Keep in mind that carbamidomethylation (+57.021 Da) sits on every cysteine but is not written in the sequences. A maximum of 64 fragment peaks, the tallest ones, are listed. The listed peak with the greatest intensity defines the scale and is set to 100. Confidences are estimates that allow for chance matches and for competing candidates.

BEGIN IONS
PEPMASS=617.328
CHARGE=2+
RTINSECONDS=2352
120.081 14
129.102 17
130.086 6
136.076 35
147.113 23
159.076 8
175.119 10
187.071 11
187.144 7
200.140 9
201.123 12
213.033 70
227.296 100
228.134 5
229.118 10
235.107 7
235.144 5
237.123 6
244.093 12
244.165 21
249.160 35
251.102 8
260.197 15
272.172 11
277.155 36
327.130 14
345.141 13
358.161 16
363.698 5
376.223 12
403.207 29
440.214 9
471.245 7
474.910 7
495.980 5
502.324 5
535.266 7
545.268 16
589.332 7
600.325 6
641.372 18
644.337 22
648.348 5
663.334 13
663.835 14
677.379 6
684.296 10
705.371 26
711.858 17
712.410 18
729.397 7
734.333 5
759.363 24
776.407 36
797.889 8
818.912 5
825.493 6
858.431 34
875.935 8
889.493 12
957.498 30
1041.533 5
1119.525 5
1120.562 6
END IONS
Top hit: IYVVDVGSEPR
Posterior probability: 99%
PTMs: none | Elemental formula: C55H88N14O18 | Monoisotopic mass: 1232.6401 Da | Backbone bonds with an ion: 8 of 10 | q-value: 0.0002 | Precursor neutral mass: 1232.641 Da | Order taken from the database: G7-E9
Fragment matches:
175.12 y1
272.17 y2
545.27 y5
644.34 y6
759.36 y7
858.43 y8
957.50 y9
1120.56 y10
277.16 b2
376.22 b3
1041.53 b10-H2O
249.16 a2
136.08 immonium Y

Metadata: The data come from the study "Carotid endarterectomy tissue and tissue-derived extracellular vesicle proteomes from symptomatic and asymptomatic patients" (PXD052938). Organism: Homo sapiens. Protease used: trypsin. The mass spectrometer used was Orbitrap Exploris 480, with HCD as the fragmentation method.